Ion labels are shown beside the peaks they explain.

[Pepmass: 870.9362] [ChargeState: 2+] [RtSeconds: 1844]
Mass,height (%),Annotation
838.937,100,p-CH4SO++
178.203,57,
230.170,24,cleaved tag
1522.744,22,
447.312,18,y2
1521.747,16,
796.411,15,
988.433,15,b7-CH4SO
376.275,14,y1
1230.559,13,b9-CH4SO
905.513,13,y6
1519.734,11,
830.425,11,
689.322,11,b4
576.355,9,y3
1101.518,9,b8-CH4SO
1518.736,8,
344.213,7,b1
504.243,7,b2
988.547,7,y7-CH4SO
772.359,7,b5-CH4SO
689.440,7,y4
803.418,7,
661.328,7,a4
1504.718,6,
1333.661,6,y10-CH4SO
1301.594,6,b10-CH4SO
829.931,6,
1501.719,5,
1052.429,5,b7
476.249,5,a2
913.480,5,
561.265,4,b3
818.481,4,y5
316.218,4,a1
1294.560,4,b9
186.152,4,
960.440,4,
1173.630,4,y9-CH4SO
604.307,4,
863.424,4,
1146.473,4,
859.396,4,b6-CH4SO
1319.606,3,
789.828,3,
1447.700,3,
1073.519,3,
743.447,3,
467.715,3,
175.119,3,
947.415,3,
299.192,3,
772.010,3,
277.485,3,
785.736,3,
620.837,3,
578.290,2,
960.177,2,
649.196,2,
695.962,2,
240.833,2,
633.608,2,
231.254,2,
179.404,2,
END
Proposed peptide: [+229.1629]-NC[+57.0215]GQM[+15.9949]SEIEAK[+229.1629]
Match probability: 0.99
Calculated mass: 1739.8588 Da
Mass error: -0.5 ppm
Bonds covered: 10 of 10
From protein: Talin-1 (Tln1, P26039)
Organism: Mus musculus
Order taken from the database: none

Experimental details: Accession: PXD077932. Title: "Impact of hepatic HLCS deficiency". Species: Mus musculus. Recorded for this sample: run type: fraction series; material: liver; genotype: Hlcs floxed; time: 24 h fasted; tmt mix: eGFP-injected control and iCre-injected Hlcs liver knockout; fraction: 22. Cleavage enzyme: trypsin. Peptides were fragmented with HCD and the spectra were recorded on Orbitrap Fusion Lumos.